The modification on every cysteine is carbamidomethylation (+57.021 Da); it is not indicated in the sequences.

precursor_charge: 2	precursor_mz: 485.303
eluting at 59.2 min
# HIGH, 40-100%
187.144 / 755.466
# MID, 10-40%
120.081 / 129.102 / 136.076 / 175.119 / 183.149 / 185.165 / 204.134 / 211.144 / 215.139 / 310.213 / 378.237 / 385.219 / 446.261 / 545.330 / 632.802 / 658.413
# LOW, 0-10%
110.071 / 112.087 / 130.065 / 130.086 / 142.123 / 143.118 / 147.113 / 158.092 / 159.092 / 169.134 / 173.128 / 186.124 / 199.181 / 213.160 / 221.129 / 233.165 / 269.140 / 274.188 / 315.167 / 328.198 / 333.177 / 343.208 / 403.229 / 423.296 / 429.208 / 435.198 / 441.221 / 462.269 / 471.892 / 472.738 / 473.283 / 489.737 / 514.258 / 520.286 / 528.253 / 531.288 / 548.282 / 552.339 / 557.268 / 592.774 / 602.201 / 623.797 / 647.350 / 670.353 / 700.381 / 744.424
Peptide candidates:
1. TIPLVLEGK 99%
Formula: C45H80N10O13 | Monoisotopic mass: 968.5906 Da | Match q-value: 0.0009 | Protein match: ATP-dependent RNA helicase CshA (GQ588_13630, A0A857DNK0) | Residues: 32-40 | Species: Dehalobacter restrictus | Precursor neutral mass: 968.591 Da
Peak identities: y1 = 147.113, y2 = 204.134, y3 = 333.177, y4 = 446.261, y5 = 545.330, y6 = 658.413, y7 = 755.466, y7++ = 378.237, b2 = 215.139, y1-H2O = 129.102, y1-NH3 = 130.086, y2-H2O = 186.124, y3-H2O = 315.167, a2 = 187.144, internal IP-CO = 183.149, internal LV-CO = 185.165, internal IP = 211.144, internal LV = 213.160, internal PLV = 310.213, internal IPLV = 423.296, internal PLVLE = 552.339

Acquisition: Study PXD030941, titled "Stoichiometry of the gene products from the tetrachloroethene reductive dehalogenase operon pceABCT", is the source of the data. The sample is from Dehalobacter restrictus. Proteins were proteolysed with trypsin. Spectra were acquired by HCD fragmentation; the instrument was Orbitrap Exploris 480.